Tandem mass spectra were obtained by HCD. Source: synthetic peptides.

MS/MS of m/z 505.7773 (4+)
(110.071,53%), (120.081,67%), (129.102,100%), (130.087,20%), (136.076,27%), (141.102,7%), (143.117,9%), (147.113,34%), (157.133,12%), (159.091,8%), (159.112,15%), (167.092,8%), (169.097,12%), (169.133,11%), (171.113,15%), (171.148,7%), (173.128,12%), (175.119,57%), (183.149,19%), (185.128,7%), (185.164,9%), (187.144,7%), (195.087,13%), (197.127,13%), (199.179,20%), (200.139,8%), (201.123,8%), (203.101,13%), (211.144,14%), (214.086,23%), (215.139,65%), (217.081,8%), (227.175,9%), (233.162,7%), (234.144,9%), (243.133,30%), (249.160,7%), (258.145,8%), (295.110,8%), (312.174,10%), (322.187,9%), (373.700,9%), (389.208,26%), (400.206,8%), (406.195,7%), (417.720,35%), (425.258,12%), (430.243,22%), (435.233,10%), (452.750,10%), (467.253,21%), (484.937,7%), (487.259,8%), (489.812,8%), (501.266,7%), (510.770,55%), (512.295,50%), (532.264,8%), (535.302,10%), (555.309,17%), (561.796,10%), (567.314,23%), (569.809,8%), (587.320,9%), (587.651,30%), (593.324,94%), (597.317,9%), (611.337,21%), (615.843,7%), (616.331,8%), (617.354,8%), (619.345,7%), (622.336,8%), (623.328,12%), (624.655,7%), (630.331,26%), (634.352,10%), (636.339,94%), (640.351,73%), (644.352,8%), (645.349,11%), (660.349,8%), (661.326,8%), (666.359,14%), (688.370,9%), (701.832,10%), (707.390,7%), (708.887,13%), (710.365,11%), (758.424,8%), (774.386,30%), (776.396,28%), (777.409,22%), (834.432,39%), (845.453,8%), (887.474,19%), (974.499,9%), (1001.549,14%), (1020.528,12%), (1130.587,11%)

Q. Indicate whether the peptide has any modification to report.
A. No modification to report.

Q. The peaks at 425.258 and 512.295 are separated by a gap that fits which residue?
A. The spacing comes out at 87.037. That corresponds to serine (S), residue mass 87.032.

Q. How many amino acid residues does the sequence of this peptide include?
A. Residue count: 17.

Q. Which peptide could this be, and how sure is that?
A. LENFRNLLSVGHQSLHR (almost certain, 99%)

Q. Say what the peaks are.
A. H immonium = 110.07; F immonium = 120.08; int(GH-CO) = 167.09; int(LS-CO) = 173.13; y1+ = 175.12; int(GH) = 195.09; int(LL-CO) = 199.18; int(LS) = 201.12; a2+ = 215.14; int(LL) = 227.18; b2+ = 243.13; y2+ = 312.17; y6++ = 389.21; y7++ = 417.72; y3+ = 425.26; b7-H2O++ = 435.23; y8++ = 467.25; precursor-H2O++++ = 501.27; y9++ = 510.77; y4+ = 512.30; int(NFRN) = 532.26; y14+++ = 555.31; y10++ = 567.31; y15+++ = 593.32; b11++ = 622.34; y5-NH3+ = 623.33; y16+++ = 636.34; y5+ = 640.35; b5+ = 660.35; b6+ = 774.39; y6+ = 777.41; y7+ = 834.43; b7+ = 887.47; y9+ = 1020.53

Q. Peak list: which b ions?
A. b2, b5, b6, b7 and b11.

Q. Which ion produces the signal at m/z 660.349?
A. m/z 660.349 corresponds to b5+, i.e. the first 5 residues (LENFR), charge 1+.

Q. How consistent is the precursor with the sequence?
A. The calculated m/z equals 505.7763; accordingly, the error equals +1.9 ppm.

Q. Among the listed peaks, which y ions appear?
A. y1, y2, y3, y4, y5, y6, y7, y8, y9, y10, y14, y15 and y16.